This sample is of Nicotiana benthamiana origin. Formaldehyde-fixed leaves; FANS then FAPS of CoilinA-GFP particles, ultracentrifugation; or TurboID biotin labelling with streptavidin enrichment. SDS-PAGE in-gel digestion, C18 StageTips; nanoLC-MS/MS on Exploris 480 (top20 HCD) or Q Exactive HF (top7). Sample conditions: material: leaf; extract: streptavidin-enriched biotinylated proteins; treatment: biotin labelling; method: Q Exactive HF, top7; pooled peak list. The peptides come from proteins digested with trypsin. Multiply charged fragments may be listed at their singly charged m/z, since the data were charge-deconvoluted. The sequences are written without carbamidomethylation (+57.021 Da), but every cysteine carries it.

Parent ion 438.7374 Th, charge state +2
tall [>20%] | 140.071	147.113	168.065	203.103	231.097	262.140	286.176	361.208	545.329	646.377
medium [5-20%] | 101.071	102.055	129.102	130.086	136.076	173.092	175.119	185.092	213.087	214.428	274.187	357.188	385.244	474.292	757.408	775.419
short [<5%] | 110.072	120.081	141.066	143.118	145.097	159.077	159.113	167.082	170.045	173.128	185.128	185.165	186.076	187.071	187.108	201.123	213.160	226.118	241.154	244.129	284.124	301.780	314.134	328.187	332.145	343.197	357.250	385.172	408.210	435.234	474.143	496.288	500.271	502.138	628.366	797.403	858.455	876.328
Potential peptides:
- TETALVDK | high, 99%
Monoisotopic mass: 875.4600 Da | Cleavages seen: 7 of 7 | Neutral mass: 875.460 Da | Residues the ladder does not order: none
Peaks accounted for: 102.055 imm E; 129.102 y1-H2O; 130.086 y1-NH3; 145.097 int(TA-CO); 147.113 y1; 173.092 int(TA); 185.128 int(AL); 185.165 int(LV-CO); 203.103 a2; 213.087 b2-H2O; 213.160 int(LV); 231.097 b2; 244.129 y2-H2O; 262.140 y2; 286.176 int(TAL); 314.134 b3-H2O; 328.187 int(LVD); 332.145 b3; 343.197 y3-H2O; 361.208 y3; 385.172 b4-H2O; 385.244 int(TALV); 474.292 y4; 545.329 y5; 628.366 y6-H2O; 646.377 y6; 757.408 y7-H2O; 775.419 y7